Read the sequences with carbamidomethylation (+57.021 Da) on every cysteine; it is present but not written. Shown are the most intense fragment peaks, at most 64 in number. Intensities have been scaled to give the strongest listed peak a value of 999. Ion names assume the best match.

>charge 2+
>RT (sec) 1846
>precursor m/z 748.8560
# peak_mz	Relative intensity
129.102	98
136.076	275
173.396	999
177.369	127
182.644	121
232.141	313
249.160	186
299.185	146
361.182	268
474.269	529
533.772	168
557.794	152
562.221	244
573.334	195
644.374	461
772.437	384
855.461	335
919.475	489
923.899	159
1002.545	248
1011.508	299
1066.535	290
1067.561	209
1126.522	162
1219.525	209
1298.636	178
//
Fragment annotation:
y2: 232.141
y3: 361.182
y4: 474.269
y9^2+: 533.772
y5: 573.334
y6: 644.374
y7: 772.437
y8: 919.475
y9-CH4SO: 1002.545
y9: 1066.535
Proposed peptide: VSDEFM[+15.9949]QAVLEGR
P(correct): 0.99
Could also be: none
Elemental formula: C63H101N17O23S
Mass error: -0.2 ppm
Protein match: Vitamin B12-dependent ribonucleotide reductase (nrdJ, A0A0D8FYV7)
Residues: 277-289
Neutral mass: 1495.697 Da
Stretches of unproven order: V1-E4, G12-R13

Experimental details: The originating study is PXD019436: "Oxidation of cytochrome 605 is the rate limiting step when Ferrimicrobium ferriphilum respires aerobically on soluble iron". The sample originates from Ferrimicrobium acidiphilum DSM 19497. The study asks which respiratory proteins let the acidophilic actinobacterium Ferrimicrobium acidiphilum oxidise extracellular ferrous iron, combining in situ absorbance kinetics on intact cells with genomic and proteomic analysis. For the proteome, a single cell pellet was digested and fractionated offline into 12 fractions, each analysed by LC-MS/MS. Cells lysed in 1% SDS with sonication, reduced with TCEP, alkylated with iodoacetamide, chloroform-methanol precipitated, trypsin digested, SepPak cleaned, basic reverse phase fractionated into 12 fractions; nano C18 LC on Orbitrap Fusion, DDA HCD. Recorded for this sample: run type: fraction series; strain: DSM 19497; material: cells; fraction: basic reverse phase fraction 07. Protease for the digest: trypsin. MS/MS on Orbitrap Fusion, fragmentation by HCD.